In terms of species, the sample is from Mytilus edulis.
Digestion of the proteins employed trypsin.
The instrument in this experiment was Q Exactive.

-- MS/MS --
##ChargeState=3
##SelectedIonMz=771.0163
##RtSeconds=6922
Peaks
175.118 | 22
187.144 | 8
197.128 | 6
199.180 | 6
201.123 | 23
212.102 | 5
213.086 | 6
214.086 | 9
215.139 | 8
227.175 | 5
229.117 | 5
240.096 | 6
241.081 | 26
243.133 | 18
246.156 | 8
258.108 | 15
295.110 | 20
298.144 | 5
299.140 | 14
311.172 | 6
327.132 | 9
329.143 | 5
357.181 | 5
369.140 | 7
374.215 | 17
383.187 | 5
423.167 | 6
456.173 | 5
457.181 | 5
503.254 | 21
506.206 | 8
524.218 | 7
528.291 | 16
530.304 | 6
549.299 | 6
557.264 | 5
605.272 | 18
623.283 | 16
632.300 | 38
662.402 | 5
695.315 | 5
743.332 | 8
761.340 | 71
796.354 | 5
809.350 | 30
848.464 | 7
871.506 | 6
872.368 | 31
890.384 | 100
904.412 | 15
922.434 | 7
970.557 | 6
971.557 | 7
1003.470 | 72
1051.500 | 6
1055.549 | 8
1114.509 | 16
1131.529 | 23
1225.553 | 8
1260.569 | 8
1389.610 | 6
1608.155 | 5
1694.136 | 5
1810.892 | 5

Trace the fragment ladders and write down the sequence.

The precursor at m/z 771.0163, charge 3+, has a neutral mass of 2310.027 Da.

Series: y; read from: C-terminus; start: water plus a proton (19.018):
y1 175.118: +156.100 = R
y2 246.156: +71.038 = A
y3 374.215: +128.059 = Q
y4 503.254: +129.039 = E
y5 632.300: +129.046 = E
y6 761.340: +129.040 = E
y7 890.384: +129.044 = E
y8 1003.470: +113.086 = L/I
y9 1131.529: +128.059 = Q
y10 1260.569: +129.040 = E
y11 1389.610: +129.041 = E
From the last y ion to the whole peptide (MH+): 921.42 = a gap of unknown composition

b ladder, read from the N-terminal end, beginning with a proton (1.007):
b2 295.110: +294.103 = a gap, perhaps F + M(+15.99), or M + Y
b3 423.167: +128.057 = Q
b4 524.218: +101.051 = T
b5 623.283: +99.065 = V
b? 809.350: +186.067 = a gap, perhaps W, or A + D, or E + G
b? 922.434: +113.084 = L/I

From these steps alone: {294.103}QTV{186.067}LEEQLEEEEQAR. Any L could be I.

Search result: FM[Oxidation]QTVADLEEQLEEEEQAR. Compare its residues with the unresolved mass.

294.103 = FM[Oxidation] (calculated 294.104)
186.067 = AD (calculated 186.064)
Calculated mass 2310.032 Da; observed 2310.027 Da.

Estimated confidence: firm, 99%
Ions assigned:
175.12,y1
201.12,int. TV
215.14,int. LE-CO
229.12,int. DL
240.10,int. EQ-H2O
243.13,int. LE
246.16,y2
258.11,int. EQ
295.11,b2
329.14,int. EQA
374.22,y3
423.17,b3
503.25,y4
506.21,b4-H2O
524.22,b4
557.26,y9-H2O++
605.27,b5-H2O
623.28,b5
632.30,y5
695.32,y11++
743.33,y6-H2O
761.34,y6
809.35,b7
872.37,y7-H2O
890.38,y7
904.41,b8-H2O
922.43,b8
1003.47,y8
1114.51,y9-NH3
1131.53,y9
1260.57,y10
1389.61,y11